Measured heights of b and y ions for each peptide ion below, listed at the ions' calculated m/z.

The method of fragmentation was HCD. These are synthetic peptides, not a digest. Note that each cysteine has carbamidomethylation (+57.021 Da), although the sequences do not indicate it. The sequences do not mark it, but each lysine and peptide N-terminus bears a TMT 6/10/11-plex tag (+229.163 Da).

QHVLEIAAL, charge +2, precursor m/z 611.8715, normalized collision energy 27
132.102 2 y1
203.139 7 y2
274.176 3 y3
354.224 9 b4(2+)
387.260 2 y4
418.745 85 b5(2+)
475.287 74 b6(2+)
495.288 3 b2
510.806 100 b7(2+)
546.324 36 b8(2+)
594.356 7 b3
707.440 5 b4
836.483 8 b5
949.567 4 b6
1020.604 3 b7

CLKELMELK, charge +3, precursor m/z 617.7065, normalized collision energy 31
376.276 34 y1
390.201 16 b1
430.775 17 b3(2+)
489.360 41 y2
495.296 77 b4(2+)
503.285 9 b2
551.838 100 b5(2+)
674.917 23 y7(2+)
681.880 86 b7(2+)
731.459 33 y8(2+)
738.422 36 b8(2+)
749.443 57 y4
862.527 33 y5
991.570 14 y6

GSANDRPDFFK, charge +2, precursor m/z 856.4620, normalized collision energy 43
287.192 21 b1
374.224 32 b2
376.276 54 y1
415.720 5 b6(2+)
445.261 19 b3
519.800 11 y6(2+)
521.759 17 b8(2+)
523.344 20 y2
559.304 30 b4
670.413 48 y3
674.331 100 b5
830.432 10 b6
882.492 28 y5
1038.593 11 y6
1042.511 41 b8

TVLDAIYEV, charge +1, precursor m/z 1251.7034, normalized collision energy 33
331.218 19 b1
430.286 28 b2
543.370 20 b3
658.397 100 b4
729.434 89 b5
842.518 59 b6
1005.582 24 b7
1134.624 17 b8

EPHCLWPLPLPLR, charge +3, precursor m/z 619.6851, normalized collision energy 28
175.119 2 y1
297.166 5 b3(2+)
298.200 7 y5(2+)
354.742 1 y6(2+)
359.213 9 b1
377.181 47 b4(2+)
385.256 3 y3
403.268 12 y7(2+)
433.723 100 b5(2+)
496.308 10 y8(2+)
526.763 67 b6(2+)
575.289 18 b7(2+)
593.324 10 b3
595.393 43 y5
631.831 11 b8(2+)
708.477 6 y6
749.921 4 y12(2+)
753.355 3 b4
805.529 93 y7
866.439 9 b5
991.609 12 y8
1052.519 7 b6
1104.693 3 y9